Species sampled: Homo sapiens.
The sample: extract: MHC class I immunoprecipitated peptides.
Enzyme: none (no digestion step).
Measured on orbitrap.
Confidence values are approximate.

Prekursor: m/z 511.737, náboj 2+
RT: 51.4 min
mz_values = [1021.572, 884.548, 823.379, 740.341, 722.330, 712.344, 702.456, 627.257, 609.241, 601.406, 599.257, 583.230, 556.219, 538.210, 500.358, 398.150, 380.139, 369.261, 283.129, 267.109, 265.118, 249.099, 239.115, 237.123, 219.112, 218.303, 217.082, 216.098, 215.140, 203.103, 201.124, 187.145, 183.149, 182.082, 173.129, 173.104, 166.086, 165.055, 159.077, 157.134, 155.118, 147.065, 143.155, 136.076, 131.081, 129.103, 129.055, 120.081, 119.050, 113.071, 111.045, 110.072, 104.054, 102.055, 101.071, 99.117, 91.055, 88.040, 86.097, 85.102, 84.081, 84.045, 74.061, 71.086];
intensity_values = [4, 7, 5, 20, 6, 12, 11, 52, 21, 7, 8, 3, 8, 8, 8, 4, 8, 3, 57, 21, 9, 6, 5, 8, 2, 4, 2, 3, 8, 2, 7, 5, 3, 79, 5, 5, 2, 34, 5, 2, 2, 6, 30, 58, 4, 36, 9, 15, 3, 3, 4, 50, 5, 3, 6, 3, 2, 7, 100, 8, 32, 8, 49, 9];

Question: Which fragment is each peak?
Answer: 182.082 [y1 +Y], 283.129 [y2 +T], 267.109 [b2 +HE], 398.150 [b3 +M], 556.219 [b5 +GT], 627.257 [b6 +A], 740.341 [b7 +I], 265.118 [y2-H2O], 249.099 [b2-H2O], 380.139 [b3-H2O], 538.210 [b5-H2O], 609.241 [b6-H2O], 722.330 [b7-H2O], 823.379 [b8-H2O], 239.115 [a2], 712.344 [a7], 131.081 [int. GT-CO], 159.077 [int. GT], 187.145 [int. IT-CO], 215.140 [int. IT], 74.061 [T immonium], 84.045 [E-H2O immonium], 86.097 [L/I immonium], 102.055 [E immonium], 104.054 [M immonium], 110.072 [H immonium], 136.076 [Y immonium]

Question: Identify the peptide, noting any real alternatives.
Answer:
* HEMGTAITY (confidence 99%)

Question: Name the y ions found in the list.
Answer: y1 and y2.

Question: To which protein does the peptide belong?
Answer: Phospholipid-transporting ATPase ID (ATP8B2, P98198), residues 540 to 548.

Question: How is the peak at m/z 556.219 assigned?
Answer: The ion b5 gives the peak at m/z 556.219; it corresponds to the first 5 residues (HEMGT), charge 1+.

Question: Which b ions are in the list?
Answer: b2, b3, b5, b6 and b7.